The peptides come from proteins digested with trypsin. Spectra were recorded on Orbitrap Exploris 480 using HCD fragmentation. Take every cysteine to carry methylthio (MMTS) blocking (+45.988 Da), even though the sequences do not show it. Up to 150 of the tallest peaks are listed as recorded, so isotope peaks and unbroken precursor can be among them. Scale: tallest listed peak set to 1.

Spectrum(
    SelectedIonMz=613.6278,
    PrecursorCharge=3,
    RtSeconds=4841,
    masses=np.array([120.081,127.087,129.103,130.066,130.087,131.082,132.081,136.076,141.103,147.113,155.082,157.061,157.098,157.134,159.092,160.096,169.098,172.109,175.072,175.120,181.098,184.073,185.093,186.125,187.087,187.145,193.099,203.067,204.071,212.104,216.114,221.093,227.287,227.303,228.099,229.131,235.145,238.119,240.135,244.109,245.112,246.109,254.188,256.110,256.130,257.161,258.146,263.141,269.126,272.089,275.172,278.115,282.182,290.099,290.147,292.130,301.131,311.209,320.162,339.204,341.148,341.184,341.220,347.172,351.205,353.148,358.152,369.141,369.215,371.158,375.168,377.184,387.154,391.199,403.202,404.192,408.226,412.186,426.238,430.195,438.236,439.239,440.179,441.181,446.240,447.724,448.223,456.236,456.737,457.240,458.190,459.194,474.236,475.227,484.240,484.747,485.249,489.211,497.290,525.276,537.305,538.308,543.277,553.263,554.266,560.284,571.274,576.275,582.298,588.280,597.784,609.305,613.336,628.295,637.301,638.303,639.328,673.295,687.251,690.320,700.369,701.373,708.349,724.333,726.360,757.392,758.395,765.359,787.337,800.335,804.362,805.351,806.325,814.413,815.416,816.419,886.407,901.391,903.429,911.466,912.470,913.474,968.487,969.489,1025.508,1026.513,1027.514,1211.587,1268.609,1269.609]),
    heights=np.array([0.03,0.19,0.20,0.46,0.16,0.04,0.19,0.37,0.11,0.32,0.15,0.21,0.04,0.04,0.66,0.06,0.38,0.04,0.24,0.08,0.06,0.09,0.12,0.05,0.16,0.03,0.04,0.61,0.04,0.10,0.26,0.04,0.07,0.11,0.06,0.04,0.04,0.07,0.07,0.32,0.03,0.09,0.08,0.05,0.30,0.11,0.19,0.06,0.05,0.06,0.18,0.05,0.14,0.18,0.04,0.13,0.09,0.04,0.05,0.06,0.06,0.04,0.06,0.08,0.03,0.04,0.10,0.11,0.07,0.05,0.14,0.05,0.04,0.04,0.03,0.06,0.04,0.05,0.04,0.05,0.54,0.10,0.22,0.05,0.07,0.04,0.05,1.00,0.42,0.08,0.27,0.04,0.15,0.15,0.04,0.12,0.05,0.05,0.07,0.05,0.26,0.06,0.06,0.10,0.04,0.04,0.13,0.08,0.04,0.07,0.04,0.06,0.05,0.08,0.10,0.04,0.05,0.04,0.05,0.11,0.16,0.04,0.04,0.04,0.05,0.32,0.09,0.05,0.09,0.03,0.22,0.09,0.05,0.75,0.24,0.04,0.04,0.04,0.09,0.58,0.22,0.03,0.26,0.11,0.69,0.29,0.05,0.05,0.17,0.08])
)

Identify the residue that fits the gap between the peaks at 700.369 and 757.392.
The spacing of 57.023 matches glycine (G), whose residue mass is 57.021.

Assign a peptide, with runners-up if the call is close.
* SDSPAIGWGGPGGYVYQK [near certain, 99%]

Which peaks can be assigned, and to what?
127.087 internal-GP-28, 129.103 y1-18, 130.087 y1-17, 136.076 imm(Y), 141.103 internal-PA-28, 147.113 y1, 155.082 internal-GP, 157.098 internal-SP-28, 159.092 imm(W), 160.096 imm(W) isotope, 169.098 internal-PA, 175.072 a2, 185.093 internal-SP, 193.099 internal-GY-28, 203.067 b2, 204.071 b2 isotope, 212.104 internal-GGP, 216.114 internal-GW-28, 221.093 internal-GY, 235.145 internal-YV-28, 238.119 internal-SPA-18, 244.109 internal-GW, 245.112 internal-GW isotope, 256.130 internal-SPA, 257.161 y2-18, 258.146 y2-17, 263.141 internal-YV, 269.126 internal-GGPG, 272.089 b3-18, 275.172 y2, 278.115 internal-GGY, 282.182 internal-PAI, 290.099 b3, 292.130 internal-YQ, 301.131 internal-GWG, 320.162 internal-GYV, 339.204 internal-PAIG, 358.152 internal-GWGG, 369.141 b4-18, 369.215 internal-SPAI, 371.158 internal-DSPA, 375.168 internal-PGGY, 377.184 internal-GGYV, 387.154 b4, 391.199 internal-VYQ, 430.195 a5, 438.236 y3, 439.239 y3 isotope, 440.179 b5-18, 441.181 b5-18 isotope, 447.724 y8-17^2, 456.236 y8^2, 456.737 y8^2 isotope, 457.240 y8^2 2nd isotope, 458.190 b5, 459.194 b5 isotope, 474.236 internal-PGGYV, 484.747 y9^2, 485.249 y9^2 isotope, 537.305 y4, 538.308 y4 isotope, 543.277 a6, 553.263 b6-18, 554.266 internal-YVYQ, 571.274 b6, 597.784 y11-17^2, 628.295 b7, 637.301 internal-PGGYVY, 638.303 internal-PGGYVY isotope, 700.369 y5, 701.373 y5 isotope, 757.392 y6, 758.395 y6 isotope, 814.413 y7, 815.416 y7 isotope, 816.419 y7 2nd isotope, 911.466 y8, 912.470 y8 isotope, 913.474 y8 2nd isotope, 968.487 y9, 969.489 y9 isotope, 1025.508 y10, 1026.513 y10 isotope, 1027.514 y10 2nd isotope, 1211.587 y11, 1268.609 y12, 1269.609 y12 isotope

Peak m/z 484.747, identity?
The ion y9^2 accounts for m/z 484.747: the last 9 residues (GPGGYVYQK), charge 2+.

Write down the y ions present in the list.
y1, y2, y3, y4, y5, y6, y7, y8, y9, y10, y11 and y12.

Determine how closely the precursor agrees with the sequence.
The computed m/z is 613.6284; the error is therefore -1.1 ppm.

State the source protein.
Methylenetetrahydrofolate reductase (NADH) 1 (MTHFR1, Q9SE60), residues 450 to 467; the same sequence is also encoded elsewhere (other genes: 1).